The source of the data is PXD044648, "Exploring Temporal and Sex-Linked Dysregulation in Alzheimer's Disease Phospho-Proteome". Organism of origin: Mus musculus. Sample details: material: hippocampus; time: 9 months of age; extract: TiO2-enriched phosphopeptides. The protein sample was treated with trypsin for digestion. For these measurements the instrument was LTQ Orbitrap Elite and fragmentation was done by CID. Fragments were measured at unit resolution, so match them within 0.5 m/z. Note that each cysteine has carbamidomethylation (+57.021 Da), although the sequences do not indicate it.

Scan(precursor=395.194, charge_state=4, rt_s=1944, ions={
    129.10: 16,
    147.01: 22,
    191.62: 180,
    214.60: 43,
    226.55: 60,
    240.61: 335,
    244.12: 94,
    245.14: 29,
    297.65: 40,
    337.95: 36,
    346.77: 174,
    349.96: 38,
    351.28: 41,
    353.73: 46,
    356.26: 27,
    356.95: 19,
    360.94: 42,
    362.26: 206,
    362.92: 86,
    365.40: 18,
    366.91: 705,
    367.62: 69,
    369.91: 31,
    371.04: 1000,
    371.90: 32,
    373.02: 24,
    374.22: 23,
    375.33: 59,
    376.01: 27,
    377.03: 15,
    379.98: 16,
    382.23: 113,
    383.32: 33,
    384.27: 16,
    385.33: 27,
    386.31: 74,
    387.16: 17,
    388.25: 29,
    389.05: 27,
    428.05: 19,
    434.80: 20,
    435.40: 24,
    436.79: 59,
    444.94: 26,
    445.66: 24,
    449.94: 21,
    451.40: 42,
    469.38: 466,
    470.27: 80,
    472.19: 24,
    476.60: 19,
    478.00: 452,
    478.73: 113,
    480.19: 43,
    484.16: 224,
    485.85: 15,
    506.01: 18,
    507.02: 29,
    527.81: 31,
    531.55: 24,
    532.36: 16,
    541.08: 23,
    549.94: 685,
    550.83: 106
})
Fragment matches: 549.94 -> y10^2+, 366.91 -> y10^3+, 480.19 -> b3, 478.00 -> b12^3+, 382.23 -> b3-98, 191.62 -> b3-98^2+, 240.61 -> b3^2+ or b4-98^2+, 371.04 -> p-98^4+, 383.32 -> b3-98 isotope
Proposed peptide: RRS[Phospho]PEQGRPSAEK - 0.90
Modifications: phosphorylation on S3
Explained intensity: 55%
Neutral mass: 1576.747 Da